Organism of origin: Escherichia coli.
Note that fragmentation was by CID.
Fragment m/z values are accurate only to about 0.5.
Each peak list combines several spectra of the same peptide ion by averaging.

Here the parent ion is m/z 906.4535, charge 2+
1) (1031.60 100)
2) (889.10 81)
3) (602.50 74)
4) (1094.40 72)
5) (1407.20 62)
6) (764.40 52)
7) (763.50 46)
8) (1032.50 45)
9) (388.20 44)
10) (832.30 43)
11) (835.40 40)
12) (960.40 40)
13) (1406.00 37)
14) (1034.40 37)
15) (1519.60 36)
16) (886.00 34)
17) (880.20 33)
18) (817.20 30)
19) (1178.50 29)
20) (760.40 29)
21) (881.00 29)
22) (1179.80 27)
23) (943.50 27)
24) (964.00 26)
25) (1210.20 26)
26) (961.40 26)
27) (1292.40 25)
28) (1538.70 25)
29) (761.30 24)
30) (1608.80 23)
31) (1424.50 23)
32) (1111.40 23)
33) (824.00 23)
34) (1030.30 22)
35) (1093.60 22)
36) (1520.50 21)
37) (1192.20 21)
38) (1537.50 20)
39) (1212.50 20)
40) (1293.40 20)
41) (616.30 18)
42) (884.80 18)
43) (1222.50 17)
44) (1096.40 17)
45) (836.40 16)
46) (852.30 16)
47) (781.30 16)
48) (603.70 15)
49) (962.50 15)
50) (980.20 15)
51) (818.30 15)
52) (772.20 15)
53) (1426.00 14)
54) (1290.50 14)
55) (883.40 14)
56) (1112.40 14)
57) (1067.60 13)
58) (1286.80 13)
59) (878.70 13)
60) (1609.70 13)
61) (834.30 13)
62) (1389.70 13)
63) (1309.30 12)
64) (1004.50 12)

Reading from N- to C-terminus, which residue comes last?
K = lysine.

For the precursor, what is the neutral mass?
Subtract 1.00728 from the m/z and multiply the result by 2: 1810.892 Da.

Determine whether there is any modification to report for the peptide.
None to report.

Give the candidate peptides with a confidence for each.
EYINNFAQMVDVLAGK - 0.99

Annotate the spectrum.
y4 = 388.20 | y6 +DV = 602.50 | y8 +MV = 832.30 | y9 +Q = 960.40 | y10 +A = 1031.60 | y11 +F = 1178.50 | y12 +N = 1292.40 | y14 +IN = 1519.60 | y14²⁺ = 760.40 | b6 = 781.30 | b7 +A = 852.30 | b8 +Q = 980.20 | b9 +M = 1111.40 | b12 +VDV = 1424.50 | b13 +L = 1537.50 | b14 +A = 1608.80 | b5-H2O = 616.30 | b7-H2O = 834.30 | b7-NH3 = 835.40 | b9-NH3 = 1094.40 | b7-NH3 iso1 = 836.40 | y9 iso1 = 961.40 | y10 iso1 = 1032.50 | b9 iso1 = 1112.40 | y12 iso1 = 1293.40 | y14 iso1 = 1520.50 | b14 iso1 = 1609.70

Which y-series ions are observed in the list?
y4, y6, y8, y9, y10, y11, y12 and y14.

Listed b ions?
b6, b7, b8, b9, b12, b13 and b14.

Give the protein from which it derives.
Xylose isomerase (xylA, P00944), residues 114 to 129.